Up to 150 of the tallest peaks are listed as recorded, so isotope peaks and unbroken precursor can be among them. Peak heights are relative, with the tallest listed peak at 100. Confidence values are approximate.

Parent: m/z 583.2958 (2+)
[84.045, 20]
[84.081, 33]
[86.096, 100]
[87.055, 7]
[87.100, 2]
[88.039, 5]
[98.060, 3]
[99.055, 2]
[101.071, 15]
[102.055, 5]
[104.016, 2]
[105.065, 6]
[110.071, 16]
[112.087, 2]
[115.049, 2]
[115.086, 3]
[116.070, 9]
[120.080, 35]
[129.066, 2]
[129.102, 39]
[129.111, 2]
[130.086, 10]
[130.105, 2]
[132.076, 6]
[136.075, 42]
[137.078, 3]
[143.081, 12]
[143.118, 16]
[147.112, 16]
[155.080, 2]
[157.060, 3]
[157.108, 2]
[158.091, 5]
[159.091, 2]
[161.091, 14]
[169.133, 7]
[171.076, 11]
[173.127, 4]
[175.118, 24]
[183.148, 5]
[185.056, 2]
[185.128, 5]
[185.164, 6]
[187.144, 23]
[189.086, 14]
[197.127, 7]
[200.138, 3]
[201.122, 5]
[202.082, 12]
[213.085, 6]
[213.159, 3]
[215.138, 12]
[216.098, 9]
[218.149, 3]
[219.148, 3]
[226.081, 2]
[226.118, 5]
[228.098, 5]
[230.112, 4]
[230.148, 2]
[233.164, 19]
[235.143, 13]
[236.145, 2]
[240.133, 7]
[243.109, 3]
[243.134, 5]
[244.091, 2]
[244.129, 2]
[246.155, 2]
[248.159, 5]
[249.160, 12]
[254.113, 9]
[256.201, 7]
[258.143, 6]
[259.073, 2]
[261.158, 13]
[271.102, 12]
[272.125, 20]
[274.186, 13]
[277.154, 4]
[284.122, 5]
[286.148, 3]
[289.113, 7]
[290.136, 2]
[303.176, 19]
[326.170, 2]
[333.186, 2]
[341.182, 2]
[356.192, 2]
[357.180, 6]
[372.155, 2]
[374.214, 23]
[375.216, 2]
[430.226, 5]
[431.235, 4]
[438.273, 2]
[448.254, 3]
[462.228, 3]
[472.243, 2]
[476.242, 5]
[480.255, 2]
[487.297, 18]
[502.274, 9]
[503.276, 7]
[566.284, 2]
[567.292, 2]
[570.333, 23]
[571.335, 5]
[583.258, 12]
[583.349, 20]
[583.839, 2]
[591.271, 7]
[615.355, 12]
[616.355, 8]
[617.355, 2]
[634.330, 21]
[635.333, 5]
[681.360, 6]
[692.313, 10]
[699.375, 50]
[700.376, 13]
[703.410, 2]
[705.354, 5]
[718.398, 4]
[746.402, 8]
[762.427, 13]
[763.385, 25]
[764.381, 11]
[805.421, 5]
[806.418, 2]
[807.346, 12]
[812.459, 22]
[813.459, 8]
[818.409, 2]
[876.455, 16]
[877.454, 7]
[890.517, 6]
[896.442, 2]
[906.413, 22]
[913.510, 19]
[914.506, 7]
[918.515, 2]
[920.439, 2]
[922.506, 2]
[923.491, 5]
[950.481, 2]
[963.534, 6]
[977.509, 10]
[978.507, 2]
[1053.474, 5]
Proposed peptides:
1. TSTLEM(ox)IAGAR | 99%
Theoretical neutral mass: 1164.5809 Da
Explained intensity: 37%
Cleavages seen: 8 of 10
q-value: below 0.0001
Source protein: Dynamin-like GTPase OPA1, mitochondrial (MEDL_40727, A0A8S3TBF0)
Position in protein: 54-64
Protein's organism: Mytilus edulis
Marked peaks: 86.096 (L/I immonium), 699.375 (y7-CH4SO), 175.118 (y1), 570.333 (y6-CH4SO), 374.214 (y4), 812.459 (y8-CH4SO), 634.330 (y6), 272.125 (b3-H2O), 84.045 (E-H2O immonium), 913.510 (y9-CH4SO), 303.176 (y3), 487.297 (y5), 876.455 (y8), 161.091 (a2), 189.086 (b2), 700.376 (y7-CH4SO iso1), 171.076 (b2-H2O), 977.509 (y9), 813.459 (y8-CH4SO iso1), 914.506 (y9-CH4SO iso1), 877.454 (y8 iso1), 158.091 (y1-NH3), 102.055 (E immonium), 635.333 (y6 iso1), 571.335 (y6-CH4SO iso1), 286.148 (y3-NH3), 978.507 (y9 iso1), 246.155 (y2), 129.111 (R immonium), 375.216 (y4 iso1), 87.100 (L/I immonium iso1), 480.255 (y9-H2O^2), 290.136 (b3), 920.439 (b9), 112.087 (R-NH3 immonium), 157.108 (y1-H2O)

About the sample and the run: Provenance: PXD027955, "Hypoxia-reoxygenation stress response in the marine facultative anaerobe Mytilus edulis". The sample derives from Mytilus edulis. Recorded for this sample: material: digestive gland mitochondria; extract: phosphoprotein enrichment; treatment: normoxic control. Digestion: trypsin. Instrument | Q Exactive.